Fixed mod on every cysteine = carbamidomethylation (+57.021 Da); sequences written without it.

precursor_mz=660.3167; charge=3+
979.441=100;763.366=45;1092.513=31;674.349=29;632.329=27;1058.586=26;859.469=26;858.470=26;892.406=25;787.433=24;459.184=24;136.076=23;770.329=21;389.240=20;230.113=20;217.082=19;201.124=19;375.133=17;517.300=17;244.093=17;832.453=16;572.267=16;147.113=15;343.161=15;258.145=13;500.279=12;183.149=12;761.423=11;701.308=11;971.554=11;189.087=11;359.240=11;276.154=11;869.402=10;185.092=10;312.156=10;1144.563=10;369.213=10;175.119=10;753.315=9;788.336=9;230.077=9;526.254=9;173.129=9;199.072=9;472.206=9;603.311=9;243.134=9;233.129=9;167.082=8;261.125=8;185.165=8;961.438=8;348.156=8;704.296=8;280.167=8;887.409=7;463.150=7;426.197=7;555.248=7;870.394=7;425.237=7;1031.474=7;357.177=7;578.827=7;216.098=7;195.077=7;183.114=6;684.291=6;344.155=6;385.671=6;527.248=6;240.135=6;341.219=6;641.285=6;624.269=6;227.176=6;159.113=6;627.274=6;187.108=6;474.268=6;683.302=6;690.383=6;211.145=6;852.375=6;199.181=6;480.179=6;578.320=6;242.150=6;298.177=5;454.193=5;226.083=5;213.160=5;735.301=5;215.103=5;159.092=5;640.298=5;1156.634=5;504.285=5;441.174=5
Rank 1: TQNDLESVISEMDQLEK
Chance of being right: 99%
PTMs: none
Chemical formula: C81H135N21O34S
Matched intensity: 57%
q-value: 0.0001
Precursor neutral mass: 1977.928 Da
Order taken from the database: T1-Q2
Matched peaks: 147.113 = y1; 276.154 = y2; 389.240 = y3; 517.300 = y4; 632.329 = y5; 763.366 = y6; 892.406 = y7; 979.441 = y8; 1092.513 = y9; 230.113 = b2; 344.155 = b3; 459.184 = b4; 572.267 = b5; 701.308 = b6; 788.336 = b7; 887.409 = b8; 258.145 = y2-H2O; 500.279 = y4-NH3; 961.438 = y8-H2O; 441.174 = b4-H2O; 555.248 = b5-NH3; 683.302 = b6-H2O; 684.291 = b6-NH3; 770.329 = b7-H2O; 869.402 = b8-H2O; 870.394 = b8-NH3; 159.113 = int. SV-CO; 173.129 = int. IS-CO; 183.114 = int. IS-H2O; 185.165 = int. VI-CO; 187.108 = int. SV; 189.087 = int. ES-CO; 199.072 = int. ES-H2O; 201.124 = int. IS; 213.160 = int. VI; 216.098 = int. DQ-CO; 217.082 = int. ES; 230.077 = int. ND; 242.150 = int. QL; 243.134 = int. LE; 244.093 = int. DQ; 343.161 = int. NDL; 357.177 = int. DQL; 375.133 = int. MDQ; 463.150 = int. SEMD; 472.206 = int. NDLE
Probably co-isolated: YPSLAIAEDIAR, 2+, precursor 659.86. Ions: 175.119 = y1; 261.125 = b2; 348.156 = b3; 359.240 = y3; 474.268 = y4; 603.311 = y5; 674.349 = y6; 787.433 = y7; 858.470 = y8; 971.554 = y9; 1058.586 = y10

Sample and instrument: Proteins were proteolysed with trypsin. Fragmentation technique: HCD.